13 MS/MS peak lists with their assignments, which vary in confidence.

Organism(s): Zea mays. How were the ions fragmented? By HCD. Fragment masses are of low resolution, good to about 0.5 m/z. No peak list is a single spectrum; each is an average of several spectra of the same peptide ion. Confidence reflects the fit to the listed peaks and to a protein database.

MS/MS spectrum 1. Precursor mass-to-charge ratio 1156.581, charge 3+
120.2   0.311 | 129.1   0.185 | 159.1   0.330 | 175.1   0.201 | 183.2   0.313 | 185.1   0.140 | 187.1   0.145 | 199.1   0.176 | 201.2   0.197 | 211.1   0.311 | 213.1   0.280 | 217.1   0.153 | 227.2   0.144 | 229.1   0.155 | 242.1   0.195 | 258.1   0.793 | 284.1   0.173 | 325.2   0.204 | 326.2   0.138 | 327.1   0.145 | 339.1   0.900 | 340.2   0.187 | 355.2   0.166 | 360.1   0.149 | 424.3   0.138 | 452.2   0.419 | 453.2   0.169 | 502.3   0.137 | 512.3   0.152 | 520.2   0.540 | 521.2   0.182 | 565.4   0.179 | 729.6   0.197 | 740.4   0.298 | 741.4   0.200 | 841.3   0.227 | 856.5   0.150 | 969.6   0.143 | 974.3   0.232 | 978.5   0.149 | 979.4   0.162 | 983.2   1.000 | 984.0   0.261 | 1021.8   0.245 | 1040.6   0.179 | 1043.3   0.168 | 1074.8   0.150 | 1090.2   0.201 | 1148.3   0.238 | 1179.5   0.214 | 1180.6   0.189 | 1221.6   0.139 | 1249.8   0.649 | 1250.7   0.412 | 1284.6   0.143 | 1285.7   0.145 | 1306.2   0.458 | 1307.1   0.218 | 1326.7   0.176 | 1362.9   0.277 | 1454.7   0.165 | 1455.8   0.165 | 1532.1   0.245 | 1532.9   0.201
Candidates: {"SAVFPLQLLGFDVDPIN[Deamidated]SVQFSNHTGYPTFR": 0.60, "SAVFPLQLLGFDVDPINSVQ[Deamidated]FSNHTGYPTFR": 0.30}
Same sequence; the site is what is uncertain.
Interpreted peaks (best match):
y17++ 983.2
b3+ 258.1
y22++ 1249.8
y4+ 520.2
b2+ 159.1
imm F 120.2
y6+ 740.4
y27++ 1532.1
y20++ 1148.3
y7+ 841.3
y10+ 1179.5
y1+ 175.1
y10+ isotope 1180.6
y4+ isotope 521.2
y11+ 1326.7
y12+ 1454.7
y12+ isotope 1455.8
b8+ 856.5
y8+ 978.5
b9+ 969.6
y21++ 1221.6
b5+ 502.3

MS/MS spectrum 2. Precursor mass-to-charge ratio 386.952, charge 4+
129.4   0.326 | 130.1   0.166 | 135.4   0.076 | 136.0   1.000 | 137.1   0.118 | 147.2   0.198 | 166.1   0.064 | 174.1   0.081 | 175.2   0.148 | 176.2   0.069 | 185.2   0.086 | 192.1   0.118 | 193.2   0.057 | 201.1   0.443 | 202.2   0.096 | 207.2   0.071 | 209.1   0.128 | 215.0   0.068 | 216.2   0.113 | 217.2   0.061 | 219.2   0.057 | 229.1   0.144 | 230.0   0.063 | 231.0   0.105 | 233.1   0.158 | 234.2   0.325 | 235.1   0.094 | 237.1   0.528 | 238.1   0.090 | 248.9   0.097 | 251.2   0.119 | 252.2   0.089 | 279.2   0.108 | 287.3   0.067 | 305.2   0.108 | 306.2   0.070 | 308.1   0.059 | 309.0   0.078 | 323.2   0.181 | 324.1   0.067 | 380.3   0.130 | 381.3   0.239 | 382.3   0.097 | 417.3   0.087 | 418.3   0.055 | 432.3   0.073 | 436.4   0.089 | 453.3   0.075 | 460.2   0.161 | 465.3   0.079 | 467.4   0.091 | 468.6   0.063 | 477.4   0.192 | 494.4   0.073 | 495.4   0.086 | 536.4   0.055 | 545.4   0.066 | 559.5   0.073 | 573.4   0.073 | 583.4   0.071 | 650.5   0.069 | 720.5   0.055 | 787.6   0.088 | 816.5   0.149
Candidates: {"TYDLVHANHLFSK": 0.99}
Modifications: none; Calculated monoisotopic mass: 1543.7783 Da
Interpreted peaks:
imm Y 136.0
a2+ 237.1
y2+ 234.2
y3+ 381.3
y1+ 147.2
y8++ 477.4
y7+ 816.5
b3+ 380.3
y2-H2O+ 216.2
a4+ 465.3
y4+ 494.4

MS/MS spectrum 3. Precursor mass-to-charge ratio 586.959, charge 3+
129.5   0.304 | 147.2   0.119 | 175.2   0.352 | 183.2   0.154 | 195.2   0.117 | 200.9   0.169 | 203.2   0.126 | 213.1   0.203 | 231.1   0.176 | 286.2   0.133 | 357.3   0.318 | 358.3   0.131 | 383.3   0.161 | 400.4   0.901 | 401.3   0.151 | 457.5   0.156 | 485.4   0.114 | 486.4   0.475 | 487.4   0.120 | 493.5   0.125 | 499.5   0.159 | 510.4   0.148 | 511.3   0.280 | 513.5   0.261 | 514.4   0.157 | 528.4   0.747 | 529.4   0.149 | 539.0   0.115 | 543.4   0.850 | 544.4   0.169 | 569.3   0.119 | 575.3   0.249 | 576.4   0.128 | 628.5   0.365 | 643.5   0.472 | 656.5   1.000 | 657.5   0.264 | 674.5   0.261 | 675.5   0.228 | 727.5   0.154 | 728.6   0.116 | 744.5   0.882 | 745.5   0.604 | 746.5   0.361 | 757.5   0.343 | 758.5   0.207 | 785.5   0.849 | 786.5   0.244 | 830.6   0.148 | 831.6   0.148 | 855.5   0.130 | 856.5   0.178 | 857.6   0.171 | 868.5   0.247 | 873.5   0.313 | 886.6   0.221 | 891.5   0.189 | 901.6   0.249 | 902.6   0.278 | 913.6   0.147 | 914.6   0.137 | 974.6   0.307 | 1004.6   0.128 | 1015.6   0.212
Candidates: {"RITDGLETETDQPQR": 0.99}
Modifications: none; Calculated monoisotopic mass: 1757.8544 Da
Interpreted peaks:
b6+ 656.5
y3+ 400.4
y6+ 744.5
b5+ 543.4
b7+ 785.5
y4+ 528.4
b4+ 486.4
y5+ 643.5
a6+ or y11-H2O++ 628.5
y1+ 175.2
y7+ 873.5
y8+ 974.6
y4-NH3+ 511.3
b6+ isotope 657.5
b8-H2O+ 868.5
b7+ isotope 786.5
b8+ 886.6
b9+ 1015.6
b5+ isotope 544.4
y3++ 200.9
y3-NH3+ 383.3
b9-H2O++ 499.5
y3+ isotope 401.3
y4+ isotope 529.4
y4-H2O+ 510.4
y2-NH3+ 286.2
b4+ isotope 487.4

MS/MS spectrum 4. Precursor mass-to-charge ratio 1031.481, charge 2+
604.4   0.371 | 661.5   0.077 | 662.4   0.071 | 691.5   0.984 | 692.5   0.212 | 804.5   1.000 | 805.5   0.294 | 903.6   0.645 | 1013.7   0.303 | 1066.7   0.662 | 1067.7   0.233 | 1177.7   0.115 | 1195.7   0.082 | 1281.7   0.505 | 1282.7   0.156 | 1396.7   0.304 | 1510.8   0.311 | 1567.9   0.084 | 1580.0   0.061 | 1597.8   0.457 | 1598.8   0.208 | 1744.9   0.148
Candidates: {"SMVFSNDSQYVLSSGVGER": 0.99}
Modifications: none; Calculated monoisotopic mass: 2060.9473 Da
Interpreted peaks:
y8+ 804.5
y7+ 691.5
y10+ 1066.7
y9+ 903.6
y12+ 1281.7
y15+ 1597.8
y6+ 604.4
y14+ 1510.8
y13+ 1396.7
y8+ isotope 805.5
y10+ isotope 1067.7
y7+ isotope 692.5
y15+ isotope 1598.8
y12+ isotope 1282.7
y16+ 1744.9
y11-NH3+ 1177.7

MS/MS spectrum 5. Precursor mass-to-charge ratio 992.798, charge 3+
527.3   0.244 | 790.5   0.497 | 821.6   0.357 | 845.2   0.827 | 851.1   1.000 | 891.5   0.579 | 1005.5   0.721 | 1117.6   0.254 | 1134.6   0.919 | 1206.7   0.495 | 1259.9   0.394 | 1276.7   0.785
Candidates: {"TEEVEDKKEEAPTVDAAENTVEGDDKK": 0.90}
Modifications: none; Calculated monoisotopic mass: 2975.3731 Da
Interpreted peaks:
b15++ 851.1
y10+ 1134.6
y16++ 845.2
y12+ 1276.7
y9+ 1005.5
y8+ 891.5
y7+ 790.5
y23++ 1259.9
y10-NH3+ 1117.6

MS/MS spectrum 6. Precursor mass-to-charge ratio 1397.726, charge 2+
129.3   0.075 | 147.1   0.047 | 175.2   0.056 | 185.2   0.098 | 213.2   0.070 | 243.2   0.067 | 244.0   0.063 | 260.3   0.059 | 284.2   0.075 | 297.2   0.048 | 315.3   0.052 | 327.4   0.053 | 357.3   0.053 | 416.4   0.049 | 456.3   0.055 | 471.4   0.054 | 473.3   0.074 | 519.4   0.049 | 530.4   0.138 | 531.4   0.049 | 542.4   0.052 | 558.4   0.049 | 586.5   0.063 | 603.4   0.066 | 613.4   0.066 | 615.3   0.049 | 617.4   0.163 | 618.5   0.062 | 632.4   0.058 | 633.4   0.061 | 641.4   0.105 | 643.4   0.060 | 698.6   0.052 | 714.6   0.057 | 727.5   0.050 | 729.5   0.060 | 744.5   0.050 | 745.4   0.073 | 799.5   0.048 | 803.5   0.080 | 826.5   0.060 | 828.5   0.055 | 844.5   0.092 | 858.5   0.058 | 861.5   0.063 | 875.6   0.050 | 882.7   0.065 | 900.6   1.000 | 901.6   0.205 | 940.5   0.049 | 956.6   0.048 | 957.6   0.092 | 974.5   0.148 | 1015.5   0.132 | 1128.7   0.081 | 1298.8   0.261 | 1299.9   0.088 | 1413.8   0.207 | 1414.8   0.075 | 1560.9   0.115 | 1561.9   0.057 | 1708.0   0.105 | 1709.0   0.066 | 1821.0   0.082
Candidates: {"VLENFGSNIIFFN[Deamidated]GLLDPWSGGGVLK": 0.99}
Modifications: deamidation on N13; Calculated monoisotopic mass: 2793.4378 Da
Interpreted peaks:
y9+ 900.6
y13+ 1298.8
y14+ 1413.8
y9+ isotope 901.6
y7+ 617.4
b9+ 974.5
y6+ 530.4
y10+ 1015.5
y15+ 1560.9
y16+ 1708.0
a2+ 185.2
b8-NH3+ 844.5
b9-NH3+ 957.6
y13+ isotope 1299.9
y17+ 1821.0
y11+ 1128.7
y8+ 803.5
y14+ isotope 1414.8
y5+ 473.3
b2+ 213.2
y2-NH3+ 243.2
y16+ isotope 1709.0
b5+ 603.4
b8+ 861.5
b5-NH3+ 586.5
y7+ isotope 618.5
b7-H2O+ 729.5
b6-NH3+ 643.4
y2+ 260.3
a6+ 632.4
y15+ isotope 1561.9
y6+ isotope 531.4
y4+ 416.4
b9-H2O+ 956.6
y1+ 147.1

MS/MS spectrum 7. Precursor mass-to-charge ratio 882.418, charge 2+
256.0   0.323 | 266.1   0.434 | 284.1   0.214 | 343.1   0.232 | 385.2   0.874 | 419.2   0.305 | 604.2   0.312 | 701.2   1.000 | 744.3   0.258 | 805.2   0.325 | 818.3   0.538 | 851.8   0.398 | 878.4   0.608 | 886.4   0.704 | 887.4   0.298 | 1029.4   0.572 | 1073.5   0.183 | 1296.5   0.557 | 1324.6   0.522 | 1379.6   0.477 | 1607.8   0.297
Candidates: {"RVEAFDC[Carbamidomethyl]PVSYHQR": 0.90}
Modifications: carbamidomethylation on C7; Calculated monoisotopic mass: 1762.8209 Da
Interpreted peaks:
b6-NH3+ 701.2
b3+ 385.2
y7+ 886.4
b7+ 878.4
y8-NH3+ 1029.4
b11+ 1324.6
y11+ 1379.6
b2+ 256.0
y7+ isotope 887.4
y13+ 1607.8

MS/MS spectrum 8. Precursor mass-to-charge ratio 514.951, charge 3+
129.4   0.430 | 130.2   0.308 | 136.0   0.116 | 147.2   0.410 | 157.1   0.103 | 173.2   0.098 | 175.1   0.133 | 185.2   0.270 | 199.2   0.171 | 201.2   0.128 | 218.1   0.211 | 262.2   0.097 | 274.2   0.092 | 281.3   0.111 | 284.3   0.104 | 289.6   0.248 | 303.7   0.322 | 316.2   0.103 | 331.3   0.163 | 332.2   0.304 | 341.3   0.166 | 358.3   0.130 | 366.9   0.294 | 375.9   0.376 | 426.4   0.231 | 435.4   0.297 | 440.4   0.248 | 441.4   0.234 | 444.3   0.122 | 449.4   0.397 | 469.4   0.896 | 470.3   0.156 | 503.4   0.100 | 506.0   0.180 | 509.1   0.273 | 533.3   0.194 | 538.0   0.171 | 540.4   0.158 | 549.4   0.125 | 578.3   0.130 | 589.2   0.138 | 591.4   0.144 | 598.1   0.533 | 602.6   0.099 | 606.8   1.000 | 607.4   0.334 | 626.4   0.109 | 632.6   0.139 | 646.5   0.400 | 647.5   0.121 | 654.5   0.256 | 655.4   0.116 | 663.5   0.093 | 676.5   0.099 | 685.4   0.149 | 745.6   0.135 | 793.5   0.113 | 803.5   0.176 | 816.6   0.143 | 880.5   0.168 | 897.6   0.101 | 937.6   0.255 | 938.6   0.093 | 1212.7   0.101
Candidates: {"RIAQHGSFLSDLAK": 0.99}
Modifications: none; Calculated monoisotopic mass: 1541.8314 Da
Interpreted peaks:
b11++ 606.8
b4+ or y9++ 469.4
b11-H2O++ 598.1
y1+ 147.2
y6+ 646.5
b8++ 449.4
b7++ 375.9
b5++ 303.7
b6++ 332.2
b7-H2O++ or b10+++ 366.9
precursor-H2O+++ 509.1
b12-H2O++ 654.5
y9+ 937.6
b8-H2O++ 440.4
y2+ 218.1
y5+ 533.3
b9++ 506.0
y10++ 538.0
y8+ 880.5
b3+ 341.3
y3+ 331.3
b10-H2O++ 540.4
b10++ 549.4
y6+ isotope 647.5
y7+ 793.5
b11+ 1212.7
b8+ 897.6
y9+ isotope 938.6
b6+ or b12++ 663.5

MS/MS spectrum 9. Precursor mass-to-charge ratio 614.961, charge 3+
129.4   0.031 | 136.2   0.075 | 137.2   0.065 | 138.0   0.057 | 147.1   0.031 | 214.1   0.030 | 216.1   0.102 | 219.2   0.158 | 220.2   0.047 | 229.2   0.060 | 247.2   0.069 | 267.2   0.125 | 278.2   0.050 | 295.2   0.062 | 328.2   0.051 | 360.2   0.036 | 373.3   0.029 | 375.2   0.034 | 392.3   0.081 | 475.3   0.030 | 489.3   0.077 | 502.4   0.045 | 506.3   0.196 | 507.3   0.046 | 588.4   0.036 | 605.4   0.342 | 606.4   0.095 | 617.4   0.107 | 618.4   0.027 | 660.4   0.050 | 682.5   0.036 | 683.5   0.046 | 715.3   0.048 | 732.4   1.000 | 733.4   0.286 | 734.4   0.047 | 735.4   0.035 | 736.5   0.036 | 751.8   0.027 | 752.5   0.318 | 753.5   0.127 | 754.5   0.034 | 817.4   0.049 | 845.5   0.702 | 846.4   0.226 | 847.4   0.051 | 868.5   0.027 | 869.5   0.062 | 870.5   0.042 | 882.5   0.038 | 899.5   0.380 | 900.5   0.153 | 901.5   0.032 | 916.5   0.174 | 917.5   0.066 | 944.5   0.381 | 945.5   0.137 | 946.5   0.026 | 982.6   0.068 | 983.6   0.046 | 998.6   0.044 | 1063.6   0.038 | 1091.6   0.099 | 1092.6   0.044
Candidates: {"RSEEDDLVFFVNNMK": 0.99}
Modifications: none; Calculated monoisotopic mass: 1841.8618 Da
Interpreted peaks:
b6+ 732.4
b7+ 845.5
b8+ 944.5
y7+ 899.5
y5+ 605.4
y6+ 752.5
b6+ isotope 733.4
b7+ isotope 846.4
y4+ 506.3
a8+ 916.5
y7+ isotope 900.5
b8+ isotope 945.5
y6+ isotope 753.5
b5+ 617.4
a2+ 216.1
b9+ 1091.6
y5+ isotope 606.4
y3+ 392.3
y4-NH3+ 489.3
y2+ 278.2
b6-NH3+ 715.3
y4+ isotope 507.3
b4+ 502.4
y8+ 998.6
b9+ isotope 1092.6
y7-NH3+ 882.5
y5-NH3+ 588.4
y3-NH3+ 375.2
y1+ 147.1
b3+ 373.3
b5+ isotope 618.4

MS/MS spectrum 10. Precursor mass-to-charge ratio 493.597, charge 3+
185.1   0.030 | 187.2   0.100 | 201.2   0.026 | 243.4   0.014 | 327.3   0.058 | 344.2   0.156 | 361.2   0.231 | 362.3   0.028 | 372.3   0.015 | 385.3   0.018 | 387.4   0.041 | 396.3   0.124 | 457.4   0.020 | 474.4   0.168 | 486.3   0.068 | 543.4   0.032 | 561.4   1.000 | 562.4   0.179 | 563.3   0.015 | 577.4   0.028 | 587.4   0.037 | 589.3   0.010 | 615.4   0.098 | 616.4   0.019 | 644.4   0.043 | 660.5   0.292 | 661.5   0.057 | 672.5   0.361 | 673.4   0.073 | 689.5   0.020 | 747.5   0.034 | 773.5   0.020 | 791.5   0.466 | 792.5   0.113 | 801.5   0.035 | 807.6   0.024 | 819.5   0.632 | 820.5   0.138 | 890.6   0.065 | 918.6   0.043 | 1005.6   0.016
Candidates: {"TIRDEGFVSLWR": 0.99}
Modifications: none; Calculated monoisotopic mass: 1477.7678 Da
Interpreted peaks:
y4+ 561.4
b7+ 819.5
b6+ 672.5
y5+ 660.5
y2+ 361.2
y4+ isotope 562.4
y3+ 474.4
y2-NH3+ 344.2
b7+ isotope 820.5
a2+ 187.2
b5+ 615.4
b6+ isotope 673.4
b4+ 486.3
y5+ isotope 661.5
b8+ 918.6
a5+ 587.4
b7-H2O+ 801.5
y4-H2O+ 543.4
y2+ isotope 362.3
y6+ 807.6
y3-NH3+ 457.4
b5+ isotope 616.4
b9+ 1005.6

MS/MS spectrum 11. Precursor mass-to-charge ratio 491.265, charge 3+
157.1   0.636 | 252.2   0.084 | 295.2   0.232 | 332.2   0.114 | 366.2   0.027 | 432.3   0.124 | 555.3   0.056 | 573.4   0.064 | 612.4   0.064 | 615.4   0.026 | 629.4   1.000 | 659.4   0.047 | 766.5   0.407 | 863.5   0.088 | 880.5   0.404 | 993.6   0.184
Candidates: {"SPFFLNHGNGLLR": 0.90}
Modifications: none; Calculated monoisotopic mass: 1470.7732 Da
Interpreted peaks:
y6+ 629.4
a2+ or y1-H2O+ 157.1
y7+ 766.5
y8+ 880.5
y9+ 993.6
b3+ 332.2
y8-NH3+ 863.5
y6-NH3+ 612.4
y5-NH3+ 555.3

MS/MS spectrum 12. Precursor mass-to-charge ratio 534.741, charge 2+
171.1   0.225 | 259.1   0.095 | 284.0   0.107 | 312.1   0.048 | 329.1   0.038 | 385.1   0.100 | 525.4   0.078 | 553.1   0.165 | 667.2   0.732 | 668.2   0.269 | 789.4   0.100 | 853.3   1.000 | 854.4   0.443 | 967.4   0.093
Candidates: {"TNWDEFTR": 0.90}
Modifications: none; Calculated monoisotopic mass: 1067.4672 Da
Interpreted peaks:
y6+ 853.3
y5+ 667.2
y6+ isotope 854.4
y5+ isotope 668.2
b3-NH3+ 385.1
y2-NH3+ 259.1
y7+ 967.4
precursor-H2O++ 525.4

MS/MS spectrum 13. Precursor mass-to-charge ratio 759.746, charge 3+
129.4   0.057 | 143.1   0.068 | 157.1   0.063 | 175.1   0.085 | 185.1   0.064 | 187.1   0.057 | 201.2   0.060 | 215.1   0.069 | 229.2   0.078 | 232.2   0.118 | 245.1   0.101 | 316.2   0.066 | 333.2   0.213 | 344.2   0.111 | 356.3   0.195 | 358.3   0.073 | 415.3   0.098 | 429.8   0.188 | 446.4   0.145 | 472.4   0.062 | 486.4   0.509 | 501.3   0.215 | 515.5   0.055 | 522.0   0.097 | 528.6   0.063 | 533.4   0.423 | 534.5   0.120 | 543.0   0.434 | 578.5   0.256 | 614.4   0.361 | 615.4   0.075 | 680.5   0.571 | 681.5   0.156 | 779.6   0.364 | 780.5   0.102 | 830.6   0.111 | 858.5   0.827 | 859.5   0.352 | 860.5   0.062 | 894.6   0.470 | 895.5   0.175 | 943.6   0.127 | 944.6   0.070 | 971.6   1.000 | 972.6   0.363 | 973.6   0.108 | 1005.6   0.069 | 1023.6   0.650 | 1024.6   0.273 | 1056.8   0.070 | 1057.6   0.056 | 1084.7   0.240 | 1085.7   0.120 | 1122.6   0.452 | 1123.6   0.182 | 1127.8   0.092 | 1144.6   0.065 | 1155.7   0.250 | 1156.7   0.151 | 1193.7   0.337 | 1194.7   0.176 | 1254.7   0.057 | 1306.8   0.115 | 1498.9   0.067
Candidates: {"RQTDLPFLLAVEDVFSITGR": 0.99}
Modifications: none; Calculated monoisotopic mass: 2276.2165 Da
Interpreted peaks:
b8+ 971.6
b7+ 858.5
y9+ 1023.6
y6+ 680.5
b8++ 486.4
y8+ 894.6
y10+ 1122.6
b9++ 543.0
y5+ 533.4
y7+ 779.6
b8+ isotope 972.6
b5+ 614.4
b7+ isotope 859.5
y11+ 1193.7
y9+ isotope 1024.6
b10++ 578.5
b10+ 1155.7
b9+ 1084.7
b4+ 501.3
y3+ 333.2
b6++ 356.3
b7++ 429.8
y10+ isotope 1123.6
y11+ isotope 1194.7
y8+ isotope 895.5
y6+ isotope 681.5
b10+ isotope 1156.7
y4+ 446.4
a8+ 943.6
b9+ isotope 1085.7
y5+ isotope 534.5
y2+ 232.2
y12+ 1306.8
a7+ 830.6
y7+ isotope 780.5
y1+ 175.1
b5+ isotope 615.4
a3+ 358.3
a9+ 1056.8
y9-H2O+ 1005.6
y2-NH3+ 215.1
b2++ 143.1
b13+ 1498.9
y3-NH3+ 316.2
y1-H2O+ 157.1
b11+ 1254.7
y5-H2O+ 515.5